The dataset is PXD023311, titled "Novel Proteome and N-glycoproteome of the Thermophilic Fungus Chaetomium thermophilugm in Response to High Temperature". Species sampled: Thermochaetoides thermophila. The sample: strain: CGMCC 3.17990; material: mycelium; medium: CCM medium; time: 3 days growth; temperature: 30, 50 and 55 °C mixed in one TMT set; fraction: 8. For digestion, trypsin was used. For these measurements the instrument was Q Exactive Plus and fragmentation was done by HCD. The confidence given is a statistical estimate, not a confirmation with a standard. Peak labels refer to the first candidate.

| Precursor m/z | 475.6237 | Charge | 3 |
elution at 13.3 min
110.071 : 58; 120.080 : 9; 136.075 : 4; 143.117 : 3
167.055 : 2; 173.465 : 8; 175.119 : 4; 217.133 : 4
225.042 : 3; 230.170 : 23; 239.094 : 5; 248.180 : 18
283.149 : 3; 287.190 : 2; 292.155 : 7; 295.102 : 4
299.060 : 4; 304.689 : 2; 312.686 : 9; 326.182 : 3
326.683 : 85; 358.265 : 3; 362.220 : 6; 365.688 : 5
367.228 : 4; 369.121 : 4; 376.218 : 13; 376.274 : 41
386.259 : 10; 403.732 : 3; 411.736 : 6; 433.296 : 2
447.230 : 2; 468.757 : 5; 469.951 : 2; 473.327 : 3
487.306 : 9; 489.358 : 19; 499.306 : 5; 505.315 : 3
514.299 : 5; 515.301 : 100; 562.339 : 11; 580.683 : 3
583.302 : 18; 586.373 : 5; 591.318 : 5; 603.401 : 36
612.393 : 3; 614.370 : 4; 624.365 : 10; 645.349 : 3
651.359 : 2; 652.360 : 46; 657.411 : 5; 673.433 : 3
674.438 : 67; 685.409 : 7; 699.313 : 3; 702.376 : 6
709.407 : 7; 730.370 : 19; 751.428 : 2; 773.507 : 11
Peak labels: 376.274: y1 +K[TMT6plex] | 489.358: y2 +L | 603.401: y3 +N | 674.438: y4 +A | 773.507: y5 +V | 287.190: b1 +[TMT6plex]-G | 386.259: b2 +V | 515.301: b3 +E | 652.360: b4 +H | 326.683: b4²⁺ | 751.428: b5 +V | 376.218: b5²⁺ | 411.736: b6²⁺ +A | 468.757: b7²⁺ +N | 586.373: y3-NH3 | 657.411: y4-NH3 | 358.265: a2 | 487.306: a3 | 624.365: a4 | 469.951: precursor-NH3³⁺ | 110.071: imm(H) | 230.170: cleaved tag
Candidates, best first:
1. [TMT6plex]-GVEHVANLK[TMT6plex] [0.99]
Chemical formula: C58[13C]8H111N15[15N]2O17; Monoisotopic mass: 1423.8553 Da; Error: -4.2 ppm; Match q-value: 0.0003; Protein's organism: Chaetomium thermophilum; Measured neutral mass: 1423.849 Da